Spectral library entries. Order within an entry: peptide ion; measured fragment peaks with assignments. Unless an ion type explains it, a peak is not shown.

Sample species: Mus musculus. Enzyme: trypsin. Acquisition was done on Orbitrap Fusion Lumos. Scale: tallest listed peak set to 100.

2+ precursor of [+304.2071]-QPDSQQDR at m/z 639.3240
(112.087 4%) <imm R-NH3>
(158.092 6%) <y1-NH3>
(175.119 49%) <y1>
(273.119 3%) <y2-NH3>
(300.119 3%) <internal-PDS>
(305.214 9%) <intact tag>
(401.177 4%) <y3-NH3>
(405.278 13%) <a1>
(428.177 6%) <internal-PDSQ>
(433.273 46%) <b1>
(546.262 3%) <y4>
(556.236 4%) <internal-PDSQQ>
(615.284 3%) <y5-H2O>
(616.267 3%) <y5-NH3>
(630.318 4%) <precursor-H2O++>
(630.811 4%) <precursor-NH3++>
(633.294 93%) <y5>
(645.352 19%) <b3>
(671.262 11%) <internal-PDSQQD>
(732.384 5%) <b4>
(828.347 12%) <y7-NH3>
(845.373 43%) <y7>
(860.441 5%) <b5>
(1277.640 100%) <precursor>
Conf.: 99%